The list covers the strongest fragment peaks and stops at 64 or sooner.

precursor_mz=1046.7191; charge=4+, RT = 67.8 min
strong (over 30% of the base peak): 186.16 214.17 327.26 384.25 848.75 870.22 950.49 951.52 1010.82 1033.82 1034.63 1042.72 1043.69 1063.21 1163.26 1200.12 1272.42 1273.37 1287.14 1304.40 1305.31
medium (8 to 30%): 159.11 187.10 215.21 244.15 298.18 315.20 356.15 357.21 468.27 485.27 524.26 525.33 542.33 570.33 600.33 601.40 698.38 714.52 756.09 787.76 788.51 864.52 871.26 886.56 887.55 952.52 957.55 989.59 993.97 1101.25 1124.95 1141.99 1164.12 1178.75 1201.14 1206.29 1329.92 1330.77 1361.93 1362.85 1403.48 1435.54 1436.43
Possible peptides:
1) NVLGWQDANSTEFDPTTSHPVVVDM(+15.99)PEHNPGQM(+15.99)GGTMR [0.65]
2) NVLGWQDANSTEFDPTTSHPVVVDM(+15.99)PEHNPGQMGGTM(+15.99)R [0.35]
Localization is not certain.
Species: Homo sapiens
Measured neutral mass: 4182.847 Da
Fragment assignments (best match):
950.49: y9
1330.77: y12
714.52: y13++
993.97: y18++
1304.40: y24++
870.22: y24+++
1361.93: y25++
1435.54: y26++
1063.21: y29+++
1101.25: y30+++
1163.26: y32+++
214.17: b2
327.26: b3
384.25: b4
570.33: b5
698.38: b6
186.16: a2
542.33: a5
159.11: imm. W
951.52: y9 isotope

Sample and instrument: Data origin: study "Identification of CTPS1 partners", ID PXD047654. Sample organism: Homo sapiens. Recorded for this sample: strain: HEK293T; material: cells; extract: GFP-Trap immunoprecipitate, on-bead tryptic digest. The proteins had been digested by trypsin. Setup: Orbitrap Fusion, HCD. Fragment m/z values are accurate only to about 0.5.